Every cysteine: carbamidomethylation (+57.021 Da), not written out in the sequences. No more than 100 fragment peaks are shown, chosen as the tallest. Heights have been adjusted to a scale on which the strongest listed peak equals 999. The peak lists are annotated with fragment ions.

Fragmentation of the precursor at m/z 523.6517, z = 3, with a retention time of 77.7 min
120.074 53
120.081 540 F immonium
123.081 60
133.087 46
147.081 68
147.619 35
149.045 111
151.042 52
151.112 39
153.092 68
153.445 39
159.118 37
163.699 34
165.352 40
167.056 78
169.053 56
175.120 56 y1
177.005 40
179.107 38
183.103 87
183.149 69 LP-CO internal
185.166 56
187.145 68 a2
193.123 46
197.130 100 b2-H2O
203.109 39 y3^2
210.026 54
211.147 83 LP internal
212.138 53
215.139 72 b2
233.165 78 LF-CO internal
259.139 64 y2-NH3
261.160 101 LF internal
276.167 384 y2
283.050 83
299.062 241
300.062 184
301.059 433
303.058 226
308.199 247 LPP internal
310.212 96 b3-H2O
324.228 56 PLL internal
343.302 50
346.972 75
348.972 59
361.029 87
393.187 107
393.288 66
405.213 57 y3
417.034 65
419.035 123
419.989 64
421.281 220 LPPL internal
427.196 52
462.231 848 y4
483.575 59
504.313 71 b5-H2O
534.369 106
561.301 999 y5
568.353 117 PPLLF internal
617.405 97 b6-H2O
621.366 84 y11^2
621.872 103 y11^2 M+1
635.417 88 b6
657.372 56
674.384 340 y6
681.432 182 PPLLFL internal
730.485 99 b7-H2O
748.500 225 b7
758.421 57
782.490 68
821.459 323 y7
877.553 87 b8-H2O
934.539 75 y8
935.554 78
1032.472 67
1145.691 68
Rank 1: LTLPPLLFLVGETR
Certainty: secure, 99%
Mods: none; Monoisotopic mass: 1567.9338 Da; Error: -0.3 ppm; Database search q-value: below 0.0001; From protein: Tetrapyrrole biosynthesis uroporphyrinogen III synthase domain-containing protein (FUG_LOCUS356387, A0A2H3GIJ2); Location: 174-187; Precursor neutral mass: 1567.933 Da; Stretches of unproven order: L1-T2, P4-L6

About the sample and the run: Sample source (organism): Fusarium graminearum. Sample conditions: extract: stress granule-enriched fraction. Cleaved with trypsin. The instrument used was Q Exactive.